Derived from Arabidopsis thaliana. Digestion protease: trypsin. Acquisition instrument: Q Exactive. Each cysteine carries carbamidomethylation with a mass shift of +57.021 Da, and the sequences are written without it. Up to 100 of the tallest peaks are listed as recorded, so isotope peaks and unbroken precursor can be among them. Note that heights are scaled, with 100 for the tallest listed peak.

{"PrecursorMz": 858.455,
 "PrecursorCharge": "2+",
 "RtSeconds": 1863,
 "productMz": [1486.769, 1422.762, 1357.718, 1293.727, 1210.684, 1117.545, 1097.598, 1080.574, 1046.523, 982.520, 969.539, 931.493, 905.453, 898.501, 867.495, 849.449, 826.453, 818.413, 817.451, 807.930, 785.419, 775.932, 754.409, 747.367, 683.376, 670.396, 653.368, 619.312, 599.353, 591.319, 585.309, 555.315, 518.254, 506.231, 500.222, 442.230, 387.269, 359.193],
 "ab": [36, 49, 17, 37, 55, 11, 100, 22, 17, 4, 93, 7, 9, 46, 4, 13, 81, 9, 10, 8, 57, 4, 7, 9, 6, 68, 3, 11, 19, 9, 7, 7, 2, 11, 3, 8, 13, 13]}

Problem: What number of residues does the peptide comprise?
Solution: The peptide is 15 residues long.

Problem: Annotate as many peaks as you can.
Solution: 359.193 b3, 387.269 y3, 442.230 b4-64, 506.231 b4, 555.315 b5-64, 591.319 a5, 599.353 y5, 619.312 b5, 653.368 y6-17, 670.396 y6, 683.376 b6-64, 747.367 b6, 754.409 b7-64, 775.932 y14-64^2, 785.419 y7, 807.930 y14^2, 818.413 b7, 826.453 prec-64^2, 849.449 prec-18^2, 867.495 b8-64, 898.501 y8, 931.493 b8, 969.539 y9, 982.520 b9-64, 1046.523 b9, 1080.574 y10-17, 1097.598 y10, 1210.684 y11, 1293.727 y12-64, 1357.718 y12, 1422.762 y13-64, 1486.769 y13

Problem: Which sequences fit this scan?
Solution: TKEM[+15.9949]IQAIDAPDIVR [99%]